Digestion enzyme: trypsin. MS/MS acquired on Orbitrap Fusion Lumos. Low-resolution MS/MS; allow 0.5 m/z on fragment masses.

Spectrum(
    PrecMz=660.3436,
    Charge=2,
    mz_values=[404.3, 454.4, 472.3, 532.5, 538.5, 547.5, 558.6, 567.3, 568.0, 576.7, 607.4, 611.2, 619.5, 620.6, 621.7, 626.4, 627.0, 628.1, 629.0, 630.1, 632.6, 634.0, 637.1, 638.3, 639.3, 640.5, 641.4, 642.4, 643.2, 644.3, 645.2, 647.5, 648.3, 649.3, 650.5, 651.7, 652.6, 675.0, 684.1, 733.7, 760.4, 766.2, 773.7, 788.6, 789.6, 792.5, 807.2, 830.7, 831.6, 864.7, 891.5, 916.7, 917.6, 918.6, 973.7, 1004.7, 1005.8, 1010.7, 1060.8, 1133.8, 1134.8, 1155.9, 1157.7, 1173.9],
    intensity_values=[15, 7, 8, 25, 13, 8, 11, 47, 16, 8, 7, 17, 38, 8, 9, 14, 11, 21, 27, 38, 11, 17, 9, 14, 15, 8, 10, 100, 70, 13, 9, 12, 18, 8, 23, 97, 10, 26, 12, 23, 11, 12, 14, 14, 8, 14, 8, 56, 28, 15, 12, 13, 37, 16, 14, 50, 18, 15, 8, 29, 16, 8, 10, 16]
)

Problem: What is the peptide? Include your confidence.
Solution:
  SVESSGLQQGSIK (firm, 99%)

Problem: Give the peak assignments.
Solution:
m/z 651.7: p-H2O²⁺
m/z 830.7: y8
m/z 1004.7: y10
m/z 567.3: y11²⁺
m/z 917.6: y9
m/z 1133.8: y11
m/z 831.6: y8 13C
m/z 532.5: y5
m/z 1005.8: y10 13C
m/z 918.6: y9 13C
m/z 1173.9: b12
m/z 1134.8: y11 13C
m/z 404.3: y4
m/z 773.7: y7
m/z 788.6: b8
m/z 973.7: b10
m/z 916.7: b9
m/z 1060.8: b11
m/z 472.3: b5-H2O
m/z 547.5: b6
m/z 789.6: b8 13C

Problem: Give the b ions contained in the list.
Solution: b6, b8, b9, b10, b11 and b12.